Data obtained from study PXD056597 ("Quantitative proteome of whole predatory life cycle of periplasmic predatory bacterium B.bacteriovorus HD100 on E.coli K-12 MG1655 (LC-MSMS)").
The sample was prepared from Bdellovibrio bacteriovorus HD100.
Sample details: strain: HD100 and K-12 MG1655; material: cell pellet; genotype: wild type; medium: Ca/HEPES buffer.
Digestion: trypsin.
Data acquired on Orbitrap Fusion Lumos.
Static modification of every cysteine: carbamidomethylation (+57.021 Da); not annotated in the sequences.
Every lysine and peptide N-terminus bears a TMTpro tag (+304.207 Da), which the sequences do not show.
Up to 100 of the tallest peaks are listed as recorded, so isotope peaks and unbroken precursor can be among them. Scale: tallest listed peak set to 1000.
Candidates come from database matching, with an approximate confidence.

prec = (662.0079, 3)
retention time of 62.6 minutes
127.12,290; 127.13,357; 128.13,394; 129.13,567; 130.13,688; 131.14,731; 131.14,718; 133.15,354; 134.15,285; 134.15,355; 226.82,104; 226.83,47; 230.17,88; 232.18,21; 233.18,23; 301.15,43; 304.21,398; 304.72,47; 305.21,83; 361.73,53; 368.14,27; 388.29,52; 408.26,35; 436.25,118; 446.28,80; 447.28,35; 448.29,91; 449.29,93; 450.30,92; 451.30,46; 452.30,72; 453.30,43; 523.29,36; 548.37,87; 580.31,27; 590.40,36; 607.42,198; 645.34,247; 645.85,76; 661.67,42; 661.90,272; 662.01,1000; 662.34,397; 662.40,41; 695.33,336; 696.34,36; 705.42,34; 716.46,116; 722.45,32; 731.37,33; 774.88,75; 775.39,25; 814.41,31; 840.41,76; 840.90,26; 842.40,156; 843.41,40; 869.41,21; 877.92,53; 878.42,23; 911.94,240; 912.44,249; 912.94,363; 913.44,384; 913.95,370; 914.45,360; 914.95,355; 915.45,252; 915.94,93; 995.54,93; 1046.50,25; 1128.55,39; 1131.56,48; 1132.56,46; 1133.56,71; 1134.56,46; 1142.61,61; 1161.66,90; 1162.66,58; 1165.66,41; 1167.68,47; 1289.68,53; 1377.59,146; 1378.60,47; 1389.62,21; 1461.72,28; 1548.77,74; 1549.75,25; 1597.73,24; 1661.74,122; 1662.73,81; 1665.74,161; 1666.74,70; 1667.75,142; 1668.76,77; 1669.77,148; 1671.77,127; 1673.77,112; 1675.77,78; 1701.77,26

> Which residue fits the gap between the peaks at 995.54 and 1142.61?
Here the gap is 147.07, a match for phenylalanine (F) with its residue mass of 147.07.

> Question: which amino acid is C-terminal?
It is arginine (R).

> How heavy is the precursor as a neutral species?
Taking the proton mass 1.00728 off the m/z and then multiplying by 3 gives 1983.002 Da.

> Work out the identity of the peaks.
* 607.42 = y2 +KR
* 304.21 = y2^2+
* 722.45 = y3 +D
* 361.73 = y3^2+
* 995.54 = y6 +GSE
* 1142.61 = y7 +F
* 1289.68 = y8 +F
* 645.34 = y8^2+
* 1461.72 = y10 +GD
* 731.37 = y10^2+
* 1548.77 = y11 +S
* 774.88 = y11^2+
* 436.25 = b1 +M
* 523.29 = b2 +S
* 580.31 = b3 +G
* 695.33 = b4 +D
* 842.40 = b5 +F
* 1046.50 = b7 +FG
* 1377.59 = b10 +SED
* 590.40 = y2-NH3
* 705.42 = y3-NH3
* 408.26 = a1
* 814.41 = a5
* 662.01 = precursor^3+
* 305.21 = cleaved tag
* 127.12 = reporter ion
* 127.13 = reporter ion
* 128.13 = reporter ion
* 129.13 = reporter ion
* 130.13 = reporter ion
* 131.14 = reporter ion
* 131.14 = reporter ion
* 133.15 = reporter ion
* 134.15 = reporter ion
* 134.15 = reporter ion
* 304.72 = y2^2+ iso1
* 645.85 = y8^2+ iso1
* 662.34 = precursor^3+ iso1
* 696.34 = b4 iso1
* 775.39 = y11^2+ iso1
* 843.41 = b5 iso1
* 1378.60 = b10 iso1

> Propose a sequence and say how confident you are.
{"MSGDFFGSEDKR": "very high, 99%"}

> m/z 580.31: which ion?
The peak at m/z 580.31 is assigned to b3, which represents the first 3 residues (MSG), charge 1+.

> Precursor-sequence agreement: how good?
Referenced to the computed m/z of 662.0078, the error is +0.1 ppm.

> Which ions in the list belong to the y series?
y2, y3, y6, y7, y8, y10 and y11.